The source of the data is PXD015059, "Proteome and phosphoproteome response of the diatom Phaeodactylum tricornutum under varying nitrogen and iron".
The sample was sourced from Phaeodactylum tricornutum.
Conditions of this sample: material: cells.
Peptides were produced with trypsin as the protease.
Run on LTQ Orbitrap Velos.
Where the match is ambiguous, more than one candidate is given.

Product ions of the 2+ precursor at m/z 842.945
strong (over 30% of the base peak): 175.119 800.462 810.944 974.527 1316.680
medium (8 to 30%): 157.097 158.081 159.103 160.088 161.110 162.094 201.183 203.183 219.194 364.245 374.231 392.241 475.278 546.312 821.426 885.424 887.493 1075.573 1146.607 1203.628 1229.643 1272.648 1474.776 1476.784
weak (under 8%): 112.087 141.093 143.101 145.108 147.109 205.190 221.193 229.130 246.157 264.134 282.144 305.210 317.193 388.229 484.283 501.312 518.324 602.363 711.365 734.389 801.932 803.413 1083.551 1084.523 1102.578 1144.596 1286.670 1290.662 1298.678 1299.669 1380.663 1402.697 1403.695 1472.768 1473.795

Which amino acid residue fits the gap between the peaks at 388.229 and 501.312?
A residue mass of 113.084, that of leucine or isoleucine (L/I), matches the observed gap of 113.083.

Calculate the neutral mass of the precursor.
It comes to 1683.875 Da, via (m/z − 1.00728) × 2.

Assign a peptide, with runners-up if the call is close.
* [iTRAQ8plex]-SM[Oxidation]ATSSPTTLAAAR, 99%

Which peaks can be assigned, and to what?
112.087	R-NH3 immonium
175.119	y1
229.130	y2-NH3
246.157	y2
305.210	tag ion
317.193	y3
364.245	a1
388.229	y4
392.241	b1
475.278	b2-CH4SO
484.283	y5-NH3
501.312	y5
602.363	y6
711.365	b4
800.462	y8
810.944	prec-CH4SO++
821.426	b6-CH4SO
885.424	b6
887.493	y9
974.527	y10
1075.573	y11
1146.607	y12
1229.643	y13-CH4SO

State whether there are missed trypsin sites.
There are none.

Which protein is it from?
Conserved oligomeric Golgi complex subunit 3 C-terminal domain-containing protein (PTTT1_LOCUS27978, A0A8J9S911), residues 450 to 463.

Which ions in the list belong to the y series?
y1, y2, y3, y4, y5, y6, y8, y9, y10, y11 and y12.